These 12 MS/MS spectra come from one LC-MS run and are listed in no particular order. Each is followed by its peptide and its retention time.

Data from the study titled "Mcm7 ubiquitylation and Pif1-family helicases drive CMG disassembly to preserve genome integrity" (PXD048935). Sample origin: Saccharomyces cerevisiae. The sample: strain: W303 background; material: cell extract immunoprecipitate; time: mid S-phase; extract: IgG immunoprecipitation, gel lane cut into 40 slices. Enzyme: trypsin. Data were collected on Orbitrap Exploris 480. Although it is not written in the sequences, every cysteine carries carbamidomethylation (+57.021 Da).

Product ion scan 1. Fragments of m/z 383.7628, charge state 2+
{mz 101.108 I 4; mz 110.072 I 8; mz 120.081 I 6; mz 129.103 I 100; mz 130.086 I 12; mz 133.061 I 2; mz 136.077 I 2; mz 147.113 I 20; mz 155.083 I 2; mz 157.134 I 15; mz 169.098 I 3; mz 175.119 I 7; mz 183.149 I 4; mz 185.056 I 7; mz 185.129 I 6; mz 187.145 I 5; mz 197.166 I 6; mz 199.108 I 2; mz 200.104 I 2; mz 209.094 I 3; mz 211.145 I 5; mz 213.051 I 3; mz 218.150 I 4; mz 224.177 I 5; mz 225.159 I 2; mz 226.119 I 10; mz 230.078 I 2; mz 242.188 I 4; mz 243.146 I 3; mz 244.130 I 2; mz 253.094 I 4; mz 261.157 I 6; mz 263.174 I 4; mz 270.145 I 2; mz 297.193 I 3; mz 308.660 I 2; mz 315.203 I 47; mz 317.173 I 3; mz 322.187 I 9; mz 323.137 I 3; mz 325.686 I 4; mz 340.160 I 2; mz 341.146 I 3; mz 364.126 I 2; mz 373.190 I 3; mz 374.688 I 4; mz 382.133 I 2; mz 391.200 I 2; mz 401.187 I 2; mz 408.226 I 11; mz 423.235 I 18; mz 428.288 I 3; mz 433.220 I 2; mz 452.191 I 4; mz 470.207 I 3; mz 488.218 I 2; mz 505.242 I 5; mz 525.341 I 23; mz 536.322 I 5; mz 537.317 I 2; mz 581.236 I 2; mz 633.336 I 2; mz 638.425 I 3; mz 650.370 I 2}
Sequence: KLPLPAK
Reliability: 99%
Labelled peaks:
ion	m/z
a1	101.108
y1-18	129.103
y1-17	130.086
y1	147.113
y2	218.150
b2-18	224.177
b2-17	225.159
b2	242.188
y5^2	263.174
y3-18	297.193
y3	315.203
y4	428.288
y5	525.341
y6	638.425
Eluted at 12.7 min

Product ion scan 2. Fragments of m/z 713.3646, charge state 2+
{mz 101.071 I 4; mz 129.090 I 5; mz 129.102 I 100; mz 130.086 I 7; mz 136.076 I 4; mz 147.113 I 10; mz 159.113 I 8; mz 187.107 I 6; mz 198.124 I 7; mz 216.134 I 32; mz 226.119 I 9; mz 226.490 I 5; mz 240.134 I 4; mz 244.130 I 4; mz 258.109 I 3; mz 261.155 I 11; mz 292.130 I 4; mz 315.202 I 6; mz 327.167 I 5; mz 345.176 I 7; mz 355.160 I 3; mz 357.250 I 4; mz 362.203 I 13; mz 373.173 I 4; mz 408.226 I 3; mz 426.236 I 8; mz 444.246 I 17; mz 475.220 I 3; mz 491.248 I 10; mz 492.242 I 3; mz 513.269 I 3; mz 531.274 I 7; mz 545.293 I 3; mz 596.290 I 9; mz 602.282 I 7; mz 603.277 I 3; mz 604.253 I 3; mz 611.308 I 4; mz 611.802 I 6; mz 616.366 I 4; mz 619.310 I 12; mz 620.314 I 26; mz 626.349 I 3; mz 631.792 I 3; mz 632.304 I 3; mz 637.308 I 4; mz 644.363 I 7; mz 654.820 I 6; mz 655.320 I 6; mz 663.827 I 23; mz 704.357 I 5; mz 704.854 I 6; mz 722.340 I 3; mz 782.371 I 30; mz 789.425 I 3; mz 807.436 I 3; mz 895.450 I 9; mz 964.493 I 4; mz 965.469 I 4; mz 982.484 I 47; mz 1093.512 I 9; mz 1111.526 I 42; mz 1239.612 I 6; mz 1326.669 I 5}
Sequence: VSKESLYQETNK
Reliability: 99%
Labelled peaks:
ion	m/z
Q immonium	101.071
y1-18	129.102
y1-17	130.086
Y immonium	136.076
y1	147.113
a2	159.113
b2	187.107
internal-SK-18	198.124
internal-SK	216.134
y2-17	244.130
internal-QE	258.109
y2	261.155
internal-YQ	292.130
b3	315.202
y3-17	345.176
y3	362.203
b4-18	426.236
b4	444.246
y4	491.248
internal-SLYQ	492.242
b5-18	513.269
b5	531.274
y5-17	602.282
y10-18^2	611.308
y10-17^2	611.802
a6	616.366
y5	619.310
y10^2	620.314
b6-18	626.349
b11-17^2	631.792
b6	644.363
y11-18^2	654.820
y11-17^2	655.320
y11^2	663.827
parent-18^2	704.357
parent-17^2	704.854
y6	782.371
b7-18	789.425
b7	807.436
y7	895.450
y8-17	965.469
y8	982.484
y9-18	1093.512
y9	1111.526
y10	1239.612
y11	1326.669
Eluted at 11.8 min

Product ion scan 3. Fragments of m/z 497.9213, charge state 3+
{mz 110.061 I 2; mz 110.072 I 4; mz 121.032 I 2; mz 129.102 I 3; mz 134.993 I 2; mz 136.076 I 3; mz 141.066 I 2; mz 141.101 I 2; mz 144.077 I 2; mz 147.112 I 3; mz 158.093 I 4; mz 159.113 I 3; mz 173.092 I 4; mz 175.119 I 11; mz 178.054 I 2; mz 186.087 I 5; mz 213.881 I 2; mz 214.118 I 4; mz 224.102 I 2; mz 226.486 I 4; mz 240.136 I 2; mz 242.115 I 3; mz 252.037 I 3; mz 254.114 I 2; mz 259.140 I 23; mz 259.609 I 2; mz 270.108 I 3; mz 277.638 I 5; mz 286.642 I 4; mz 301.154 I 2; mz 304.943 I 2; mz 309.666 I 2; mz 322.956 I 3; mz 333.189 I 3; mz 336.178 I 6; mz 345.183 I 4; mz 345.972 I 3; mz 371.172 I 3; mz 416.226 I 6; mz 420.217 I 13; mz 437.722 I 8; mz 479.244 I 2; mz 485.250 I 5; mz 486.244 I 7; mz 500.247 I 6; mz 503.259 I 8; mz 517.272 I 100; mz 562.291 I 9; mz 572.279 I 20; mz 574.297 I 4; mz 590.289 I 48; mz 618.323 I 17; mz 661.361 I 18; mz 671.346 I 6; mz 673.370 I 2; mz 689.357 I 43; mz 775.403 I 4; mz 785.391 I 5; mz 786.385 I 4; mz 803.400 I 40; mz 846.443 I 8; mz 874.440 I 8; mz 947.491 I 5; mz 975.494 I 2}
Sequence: RSTASSVNATPSSAR
Reliability: 99%
Labelled peaks:
ion	m/z
y1-17	158.093
internal-TA	173.092
y1	175.119
internal-NA	186.087
internal-VN	214.118
y5^2	259.140
b6-18^2	286.642
y6-17^2	301.154
y6^2	309.666
y3	333.189
b7-18^2	336.178
b3	345.183
b4	416.226
y4	420.217
b9^2	437.722
b10-18^2	479.244
b5-18	485.250
y10-18^2	486.244
y5-17	500.247
b5	503.259
y5	517.272
a6	562.291
b6-18	572.279
y12^2	574.297
b6	590.289
y6	618.323
a7	661.361
b7-18	671.346
b7	689.357
a8	775.403
b8-18	785.391
b8-17	786.385
b8	803.400
a9	846.443
b9	874.440
a10	947.491
b10	975.494
Eluted at 10.4 min

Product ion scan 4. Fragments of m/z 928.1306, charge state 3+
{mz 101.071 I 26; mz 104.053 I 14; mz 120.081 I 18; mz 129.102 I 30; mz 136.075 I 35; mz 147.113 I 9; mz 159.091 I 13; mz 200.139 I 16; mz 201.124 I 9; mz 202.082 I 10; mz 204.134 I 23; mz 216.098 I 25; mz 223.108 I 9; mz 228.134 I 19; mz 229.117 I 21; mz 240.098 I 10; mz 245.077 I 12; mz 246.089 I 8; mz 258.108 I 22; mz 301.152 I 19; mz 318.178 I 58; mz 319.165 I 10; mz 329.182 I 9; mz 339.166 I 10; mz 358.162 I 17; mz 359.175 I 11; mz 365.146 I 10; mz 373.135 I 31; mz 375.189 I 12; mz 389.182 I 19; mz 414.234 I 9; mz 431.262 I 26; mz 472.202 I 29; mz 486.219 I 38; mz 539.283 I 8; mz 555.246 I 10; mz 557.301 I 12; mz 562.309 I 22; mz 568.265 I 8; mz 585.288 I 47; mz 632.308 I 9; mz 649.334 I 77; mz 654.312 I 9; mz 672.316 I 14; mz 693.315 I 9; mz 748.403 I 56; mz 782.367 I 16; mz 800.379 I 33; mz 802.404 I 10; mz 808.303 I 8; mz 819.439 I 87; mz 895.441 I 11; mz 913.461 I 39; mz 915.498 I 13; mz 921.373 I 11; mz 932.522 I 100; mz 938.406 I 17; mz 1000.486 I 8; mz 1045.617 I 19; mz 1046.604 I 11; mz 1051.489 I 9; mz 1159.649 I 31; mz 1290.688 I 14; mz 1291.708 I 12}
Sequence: IDEQVSQISYNSQMNILAVSMINGK
Reliability: 99%
Labelled peaks:
ion	m/z
Q immonium	101.071
M immonium	104.053
y1-18	129.102
Y immonium	136.075
y1	147.113
internal-QV-28	200.139
a2	201.124
internal-NS	202.082
y2	204.134
internal-SQ	216.098
internal-QV	228.134
b2	229.117
internal-EQ-18	240.098
internal-DE	245.077
internal-MN	246.089
internal-EQ	258.108
y3-17	301.152
y3	318.178
internal-SQI	329.182
b3	358.162
internal-MNI	359.175
internal-SYN	365.146
internal-DEQ	373.135
internal-AVSM	389.182
y4-17	414.234
y4	431.262
internal-DEQV	472.202
b4	486.219
b5-17	568.265
b5	585.288
y6-17	632.308
y6	649.334
b6-18	654.312
b6	672.316
y7	748.403
b7-18	782.367
b7	800.379
y8-17	802.404
y8	819.439
b8-18	895.441
b8	913.461
y9-17	915.498
y9	932.522
b9	1000.486
y10	1045.617
y11	1159.649
y12	1290.688
Eluted at 26.4 min

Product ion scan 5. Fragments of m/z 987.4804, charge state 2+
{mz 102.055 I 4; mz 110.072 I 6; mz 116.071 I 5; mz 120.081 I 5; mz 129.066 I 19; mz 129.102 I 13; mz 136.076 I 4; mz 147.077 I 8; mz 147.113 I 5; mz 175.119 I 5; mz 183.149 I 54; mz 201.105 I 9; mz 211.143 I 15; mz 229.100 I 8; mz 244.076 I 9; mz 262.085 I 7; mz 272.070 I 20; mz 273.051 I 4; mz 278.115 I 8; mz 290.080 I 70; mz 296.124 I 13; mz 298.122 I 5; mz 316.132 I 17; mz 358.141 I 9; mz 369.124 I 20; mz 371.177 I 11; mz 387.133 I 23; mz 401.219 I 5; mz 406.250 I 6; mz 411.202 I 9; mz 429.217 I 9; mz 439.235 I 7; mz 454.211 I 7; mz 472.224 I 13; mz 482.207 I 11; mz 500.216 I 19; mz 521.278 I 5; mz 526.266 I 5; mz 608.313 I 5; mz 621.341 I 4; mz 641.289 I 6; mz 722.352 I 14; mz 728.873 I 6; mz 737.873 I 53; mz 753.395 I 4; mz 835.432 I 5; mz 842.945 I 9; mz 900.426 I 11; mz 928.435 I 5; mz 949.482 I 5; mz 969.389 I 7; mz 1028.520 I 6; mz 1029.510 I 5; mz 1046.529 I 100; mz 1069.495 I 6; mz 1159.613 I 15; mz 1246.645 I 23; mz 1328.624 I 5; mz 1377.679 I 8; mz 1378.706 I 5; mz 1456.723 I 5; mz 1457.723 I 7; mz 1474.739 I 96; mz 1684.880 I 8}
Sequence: ECPLPMSLPNINSDMKK
Reliability: 99%
Labelled peaks:
ion	m/z
a1	102.055
y1-18	129.102
y1	147.113
internal-PL-28	183.149
internal-PM-28	201.105
internal-PL	211.143
internal-PM	229.100
a2	262.085
b2-18	272.070
b2	290.080
internal-PMS-18	298.122
internal-PMS	316.132
b3-18	369.124
internal-CPL	371.177
b3	387.133
y3	406.250
internal-LPMS	429.217
internal-PLPM	439.235
a4	472.224
b4-18	482.207
b4	500.216
y4	521.278
internal-PLPMS	526.266
y5	608.313
internal-PNINSD	641.289
y6	722.352
y13-18^2	728.873
y13^2	737.873
y7	835.432
y15^2	842.945
a8	900.426
b8	928.435
y8	949.482
y9-18	1028.520
y9-17	1029.510
y9	1046.529
y10	1159.613
y11	1246.645
y12	1377.679
y13-18	1456.723
y13-17	1457.723
y13	1474.739
y15	1684.880
Eluted at 23.0 min

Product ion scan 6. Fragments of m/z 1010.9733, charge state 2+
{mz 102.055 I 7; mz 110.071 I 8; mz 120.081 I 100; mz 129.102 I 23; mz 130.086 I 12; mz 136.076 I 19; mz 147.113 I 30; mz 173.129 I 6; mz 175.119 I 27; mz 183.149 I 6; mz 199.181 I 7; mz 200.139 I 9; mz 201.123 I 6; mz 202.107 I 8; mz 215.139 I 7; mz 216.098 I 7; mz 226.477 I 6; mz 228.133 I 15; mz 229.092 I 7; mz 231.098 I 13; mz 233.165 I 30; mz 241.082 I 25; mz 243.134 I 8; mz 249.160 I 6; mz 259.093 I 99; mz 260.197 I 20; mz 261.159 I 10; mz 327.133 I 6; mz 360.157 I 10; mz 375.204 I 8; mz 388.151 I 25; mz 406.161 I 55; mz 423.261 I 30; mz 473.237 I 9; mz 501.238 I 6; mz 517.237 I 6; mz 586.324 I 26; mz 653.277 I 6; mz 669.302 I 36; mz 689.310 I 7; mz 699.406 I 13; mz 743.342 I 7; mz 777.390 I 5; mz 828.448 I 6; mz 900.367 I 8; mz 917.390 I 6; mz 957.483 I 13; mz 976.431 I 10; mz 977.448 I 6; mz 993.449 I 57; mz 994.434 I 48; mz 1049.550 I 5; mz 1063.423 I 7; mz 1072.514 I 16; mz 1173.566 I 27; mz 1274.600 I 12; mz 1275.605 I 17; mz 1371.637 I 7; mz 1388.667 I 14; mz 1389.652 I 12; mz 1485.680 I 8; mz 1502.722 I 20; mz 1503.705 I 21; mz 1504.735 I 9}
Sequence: EEFINNTTDEELYYIK
Reliability: 99%
Labelled peaks:
ion	m/z
a1	102.055
F immonium	120.081
y1-18	129.102
y1-17	130.086
Y immonium	136.076
y1	147.113
internal-IN-28	200.139
internal-EL-28	215.139
internal-NT	216.098
internal-IN	228.133
internal-NN	229.092
a2	231.098
internal-FI-28	233.165
b2-18	241.082
internal-EL	243.134
b2	259.093
y2	260.197
internal-FI	261.159
internal-YY	327.133
internal-FIN	375.204
b3-18	388.151
b3	406.161
y3	423.261
b4-18	501.238
y4	586.324
y5	699.406
y12-17^2	743.342
y6	828.448
y7	957.483
y8	1072.514
y9	1173.566
y10	1274.600
y10 isotope	1275.605
y11-17	1371.637
y11	1388.667
y12-17	1485.680
Eluted at 24.0 min

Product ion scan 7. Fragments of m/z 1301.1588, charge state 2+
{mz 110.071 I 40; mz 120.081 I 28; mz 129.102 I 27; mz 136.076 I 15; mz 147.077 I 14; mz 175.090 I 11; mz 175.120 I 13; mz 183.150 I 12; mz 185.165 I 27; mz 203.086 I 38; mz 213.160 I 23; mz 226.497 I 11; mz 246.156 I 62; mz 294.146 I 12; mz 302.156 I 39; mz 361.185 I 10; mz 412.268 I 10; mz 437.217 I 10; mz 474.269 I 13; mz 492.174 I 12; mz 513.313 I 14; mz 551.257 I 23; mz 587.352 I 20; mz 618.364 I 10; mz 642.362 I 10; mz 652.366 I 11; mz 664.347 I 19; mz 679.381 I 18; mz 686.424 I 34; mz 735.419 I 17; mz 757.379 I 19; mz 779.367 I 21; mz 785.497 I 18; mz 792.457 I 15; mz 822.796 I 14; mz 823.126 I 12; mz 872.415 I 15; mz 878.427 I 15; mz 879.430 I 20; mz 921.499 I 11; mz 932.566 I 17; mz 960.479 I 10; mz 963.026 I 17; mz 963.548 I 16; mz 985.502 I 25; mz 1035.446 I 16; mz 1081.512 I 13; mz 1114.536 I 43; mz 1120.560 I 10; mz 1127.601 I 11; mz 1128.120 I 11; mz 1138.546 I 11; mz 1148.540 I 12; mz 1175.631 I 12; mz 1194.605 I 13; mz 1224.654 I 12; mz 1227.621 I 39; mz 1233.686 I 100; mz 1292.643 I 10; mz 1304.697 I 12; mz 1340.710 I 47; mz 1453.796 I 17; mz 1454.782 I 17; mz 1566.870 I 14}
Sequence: MAVFGGDDLELILLELDDETHKK
Reliability: 99%
Labelled peaks:
ion	m/z
H immonium	110.071
F immonium	120.081
y1-18	129.102
a2	175.090
b2	203.086
b3	302.156
internal-VFGG	361.185
y3	412.268
y4	513.313
y5	642.362
y6	757.379
y7	872.415
y8	985.502
b10	1035.446
y9	1114.536
b11	1148.540
y10	1227.621
parent-17^2	1292.643
y11	1340.710
y12	1453.796
y13	1566.870
Eluted at 27.4 min

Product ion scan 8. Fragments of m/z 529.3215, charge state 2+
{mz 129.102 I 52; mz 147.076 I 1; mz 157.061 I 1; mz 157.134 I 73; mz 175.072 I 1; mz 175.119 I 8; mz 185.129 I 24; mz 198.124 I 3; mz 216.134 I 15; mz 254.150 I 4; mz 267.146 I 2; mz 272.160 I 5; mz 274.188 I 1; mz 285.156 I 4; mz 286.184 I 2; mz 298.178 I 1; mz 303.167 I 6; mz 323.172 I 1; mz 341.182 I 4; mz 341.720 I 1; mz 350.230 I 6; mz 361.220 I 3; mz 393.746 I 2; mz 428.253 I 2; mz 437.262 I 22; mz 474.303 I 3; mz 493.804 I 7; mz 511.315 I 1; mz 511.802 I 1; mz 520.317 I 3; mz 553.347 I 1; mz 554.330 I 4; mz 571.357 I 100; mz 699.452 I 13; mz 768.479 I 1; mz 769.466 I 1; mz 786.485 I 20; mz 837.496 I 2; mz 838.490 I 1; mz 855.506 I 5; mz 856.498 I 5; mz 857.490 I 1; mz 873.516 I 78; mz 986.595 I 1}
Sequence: AISSKPLSVR
Reliability: 99%
Labelled peaks:
ion	m/z
internal-SS-28	147.076
internal-SS-18	157.061
a2	157.134
internal-SS	175.072
y1	175.119
b2	185.129
internal-SK-18	198.124
internal-SK	216.134
b3-18	254.150
b3	272.160
y2	274.188
internal-SSK-18	285.156
y5^2	286.184
internal-PLS	298.178
internal-SSK	303.167
b4-18	341.182
y6-17^2	341.720
y6^2	350.230
y3	361.220
y7^2	393.746
y8-18^2	428.253
y8^2	437.262
y4	474.303
y9^2	493.804
parent-18^2	520.317
y5-18	553.347
y5-17	554.330
y5	571.357
y6	699.452
y7-18	768.479
y7	786.485
y8-18	855.506
y8-17	856.498
y8	873.516
y9	986.595
Eluted at 12.4 min

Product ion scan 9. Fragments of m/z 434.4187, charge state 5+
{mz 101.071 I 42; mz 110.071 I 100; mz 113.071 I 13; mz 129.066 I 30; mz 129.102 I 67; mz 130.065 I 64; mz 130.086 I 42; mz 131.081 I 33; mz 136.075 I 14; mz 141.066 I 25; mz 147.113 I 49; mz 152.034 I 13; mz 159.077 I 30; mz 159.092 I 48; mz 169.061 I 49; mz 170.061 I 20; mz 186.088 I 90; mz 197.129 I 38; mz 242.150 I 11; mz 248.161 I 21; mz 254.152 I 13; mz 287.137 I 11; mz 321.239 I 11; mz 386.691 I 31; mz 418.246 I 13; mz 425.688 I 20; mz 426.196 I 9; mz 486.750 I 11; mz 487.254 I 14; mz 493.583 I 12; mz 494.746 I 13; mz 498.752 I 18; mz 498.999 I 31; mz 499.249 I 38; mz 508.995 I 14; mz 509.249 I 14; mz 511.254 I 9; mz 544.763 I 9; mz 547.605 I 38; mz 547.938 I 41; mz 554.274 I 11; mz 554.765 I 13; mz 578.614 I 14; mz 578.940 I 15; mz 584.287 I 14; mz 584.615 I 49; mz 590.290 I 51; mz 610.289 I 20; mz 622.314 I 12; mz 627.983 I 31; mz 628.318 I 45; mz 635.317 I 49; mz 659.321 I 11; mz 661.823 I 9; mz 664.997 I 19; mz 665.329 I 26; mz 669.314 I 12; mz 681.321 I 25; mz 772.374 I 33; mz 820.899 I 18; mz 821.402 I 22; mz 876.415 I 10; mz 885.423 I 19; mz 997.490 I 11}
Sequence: TGQIQYRPHDSIHSNWTK
Reliability: 99%
Labelled peaks:
ion	m/z
Q immonium	101.071
H immonium	110.071
y1-18	129.102
y1-17	130.086
a2	131.081
Y immonium	136.075
b2-18	141.066
y1	147.113
b2	159.077
W immonium	159.092
y2	248.161
b3	287.137
y6^2	386.691
y8^2	486.750
b5-17	511.254
y13^3	547.605
y13^3 isotope	547.938
y14^3	590.290
y15^3	627.983
y15^3 isotope	628.318
y5	635.317
y6	772.374
y13^2	820.899
y13^2 isotope	821.402
y14-17^2	876.415
Eluted at 13.7 min

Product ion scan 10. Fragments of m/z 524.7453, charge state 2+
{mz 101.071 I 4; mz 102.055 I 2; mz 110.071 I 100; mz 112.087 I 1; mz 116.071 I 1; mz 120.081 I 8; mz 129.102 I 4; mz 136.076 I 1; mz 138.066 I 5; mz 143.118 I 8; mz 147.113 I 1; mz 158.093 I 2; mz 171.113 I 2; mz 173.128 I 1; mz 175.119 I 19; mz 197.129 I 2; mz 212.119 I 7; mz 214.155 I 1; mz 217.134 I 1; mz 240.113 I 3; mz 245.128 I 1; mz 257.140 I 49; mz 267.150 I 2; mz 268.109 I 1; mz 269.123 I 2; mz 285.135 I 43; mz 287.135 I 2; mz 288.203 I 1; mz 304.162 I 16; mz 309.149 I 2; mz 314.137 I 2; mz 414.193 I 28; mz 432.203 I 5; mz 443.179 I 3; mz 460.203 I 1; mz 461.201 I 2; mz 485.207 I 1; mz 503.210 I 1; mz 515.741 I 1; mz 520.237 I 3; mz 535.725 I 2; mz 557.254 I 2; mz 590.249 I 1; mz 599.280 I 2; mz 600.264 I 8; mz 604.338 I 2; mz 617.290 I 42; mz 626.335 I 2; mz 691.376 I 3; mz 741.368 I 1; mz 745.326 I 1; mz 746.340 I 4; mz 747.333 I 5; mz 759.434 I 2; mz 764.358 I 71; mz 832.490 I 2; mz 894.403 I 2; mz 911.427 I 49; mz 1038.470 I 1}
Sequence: HFFPSEER
Reliability: 99%
Labelled peaks:
ion	m/z
E immonium	102.055
H immonium	110.071
R-17 immonium	112.087
F immonium	120.081
y1-17	158.093
y1	175.119
internal-FP-28	217.134
internal-FP	245.128
a2	257.140
b2	285.135
y2-17	287.135
y2	304.162
y5^2	309.149
internal-PSE	314.137
b3-18	414.193
b3	432.203
internal-PSEE	443.179
internal-FPSE	461.201
y4-17	503.210
parent-18^2	515.741
y4	520.237
y5-18	599.280
y5-17	600.264
y5	617.290
b6	745.326
y6-17	747.333
y6	764.358
y7-17	894.403
y7	911.427
Eluted at 13.1 min

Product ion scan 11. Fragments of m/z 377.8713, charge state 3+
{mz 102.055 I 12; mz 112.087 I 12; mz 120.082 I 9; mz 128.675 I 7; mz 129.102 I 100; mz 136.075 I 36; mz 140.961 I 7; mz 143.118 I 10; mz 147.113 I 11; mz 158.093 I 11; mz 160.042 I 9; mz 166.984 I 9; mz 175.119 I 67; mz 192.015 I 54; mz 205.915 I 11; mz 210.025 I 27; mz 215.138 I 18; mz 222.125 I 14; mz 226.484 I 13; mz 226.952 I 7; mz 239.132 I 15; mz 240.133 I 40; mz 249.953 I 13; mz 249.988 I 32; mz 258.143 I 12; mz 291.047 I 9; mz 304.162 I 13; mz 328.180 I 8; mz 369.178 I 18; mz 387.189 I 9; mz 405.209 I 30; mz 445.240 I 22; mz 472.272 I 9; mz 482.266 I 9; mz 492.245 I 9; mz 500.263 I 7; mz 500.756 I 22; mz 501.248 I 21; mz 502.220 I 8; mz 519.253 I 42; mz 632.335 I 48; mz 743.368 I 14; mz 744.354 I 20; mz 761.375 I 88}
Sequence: IEKELNTER
Reliability: 99%
Labelled peaks:
ion	m/z
E immonium	102.055
R-17 immonium	112.087
y1-17	158.093
y1	175.119
a2	215.138
internal-EK-18	240.133
internal-EK	258.143
y2	304.162
internal-EKE-18	369.178
internal-EKE	387.189
y3	405.209
y7^2	445.240
b4-18	482.266
b4	500.263
y8-18^2	500.756
y4-18	501.248
y4-17	502.220
y4	519.253
y5	632.335
y6-18	743.368
y6-17	744.354
y6	761.375
Eluted at 10.8 min

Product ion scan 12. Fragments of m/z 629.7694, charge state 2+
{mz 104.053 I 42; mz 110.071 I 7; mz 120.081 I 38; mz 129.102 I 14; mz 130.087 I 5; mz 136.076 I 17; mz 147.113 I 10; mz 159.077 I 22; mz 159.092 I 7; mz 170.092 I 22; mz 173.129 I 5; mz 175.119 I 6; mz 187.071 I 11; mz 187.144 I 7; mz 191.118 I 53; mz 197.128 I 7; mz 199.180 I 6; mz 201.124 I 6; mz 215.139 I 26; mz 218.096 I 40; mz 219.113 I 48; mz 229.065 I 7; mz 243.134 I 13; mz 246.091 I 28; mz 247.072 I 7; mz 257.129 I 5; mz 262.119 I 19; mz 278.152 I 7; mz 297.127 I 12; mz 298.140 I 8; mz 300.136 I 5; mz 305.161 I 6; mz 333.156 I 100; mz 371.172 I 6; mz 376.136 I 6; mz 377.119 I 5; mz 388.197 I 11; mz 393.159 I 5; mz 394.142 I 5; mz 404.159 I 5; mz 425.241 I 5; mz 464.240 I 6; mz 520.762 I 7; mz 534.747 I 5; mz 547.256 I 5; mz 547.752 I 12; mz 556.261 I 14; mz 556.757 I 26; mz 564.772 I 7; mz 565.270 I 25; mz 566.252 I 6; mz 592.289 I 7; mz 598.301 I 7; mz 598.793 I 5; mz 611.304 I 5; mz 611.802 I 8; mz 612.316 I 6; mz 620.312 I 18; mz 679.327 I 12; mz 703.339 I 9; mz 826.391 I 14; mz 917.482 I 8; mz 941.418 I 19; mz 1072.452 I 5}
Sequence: DAMDFSGAWMK
Reliability: 90%
Labelled peaks:
ion	m/z
M immonium	104.053
F immonium	120.081
y1-18	129.102
y1-17	130.087
y1	147.113
a2	159.077
W immonium	159.092
b2	187.071
y2	278.152
internal-MDF	394.142
y5	592.289
y6	679.327
y7	826.391
y8	941.418
y9	1072.452
Eluted at 24.1 min